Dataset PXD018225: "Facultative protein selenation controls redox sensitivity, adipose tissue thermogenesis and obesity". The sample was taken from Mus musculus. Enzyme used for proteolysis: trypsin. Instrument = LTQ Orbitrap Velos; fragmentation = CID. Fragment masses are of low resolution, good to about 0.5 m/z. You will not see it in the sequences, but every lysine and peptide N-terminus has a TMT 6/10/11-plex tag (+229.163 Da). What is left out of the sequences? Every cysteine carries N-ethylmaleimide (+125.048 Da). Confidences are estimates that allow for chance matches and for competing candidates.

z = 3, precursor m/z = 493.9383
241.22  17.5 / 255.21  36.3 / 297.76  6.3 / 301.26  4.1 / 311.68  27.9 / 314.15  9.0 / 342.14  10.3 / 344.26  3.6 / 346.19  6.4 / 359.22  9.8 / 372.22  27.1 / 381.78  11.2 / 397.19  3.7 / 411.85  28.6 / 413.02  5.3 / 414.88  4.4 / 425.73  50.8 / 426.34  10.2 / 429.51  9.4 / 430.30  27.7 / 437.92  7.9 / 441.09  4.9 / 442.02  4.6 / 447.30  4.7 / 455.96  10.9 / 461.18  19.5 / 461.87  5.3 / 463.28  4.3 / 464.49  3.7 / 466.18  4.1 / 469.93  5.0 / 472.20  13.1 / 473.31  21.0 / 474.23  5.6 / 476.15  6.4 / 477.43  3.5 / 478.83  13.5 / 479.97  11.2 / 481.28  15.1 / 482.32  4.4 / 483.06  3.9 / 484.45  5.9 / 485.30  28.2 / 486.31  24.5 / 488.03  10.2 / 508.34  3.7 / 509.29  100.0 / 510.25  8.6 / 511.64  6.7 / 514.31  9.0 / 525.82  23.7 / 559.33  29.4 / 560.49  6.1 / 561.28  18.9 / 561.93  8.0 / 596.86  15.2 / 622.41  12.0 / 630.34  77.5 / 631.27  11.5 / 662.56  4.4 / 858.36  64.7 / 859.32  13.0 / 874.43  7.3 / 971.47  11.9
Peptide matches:
1) AAHLCAEAALR, probability 0.99
Modifications: only the fixed ones
Chemical formula: C61[13C]4H107N18[15N]O18S
Calculated mass: 1478.7867 Da
Intensity explained: 64%
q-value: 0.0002
Taxon: Mus musculus
Explained peaks:
| m/z | ion |
|---|---|
| 255.21 | b3 2+ |
| 301.26 | b1 |
| 311.68 | b4 2+ |
| 344.26 | a2 |
| 359.22 | y3 |
| 372.22 | b2 |
| 425.73 | b5 2+ |
| 430.30 | y4 |
| 461.18 | b6 2+ |
| 481.28 | a3 |
| 488.03 | p-H2O 3+ |
| 509.29 | b3 |
| 510.25 | b3 M+1 |
| 525.82 | b7 2+ |
| 559.33 | y5 |
| 560.49 | y5 M+1 |
| 561.28 | b8 2+ |
| 596.86 | b9 2+ |
| 622.41 | b4 |
| 630.34 | y6 |
| 631.27 | y6 M+1 |
| 858.36 | y7 |
| 859.32 | y7 M+1 |
| 971.47 | y8 |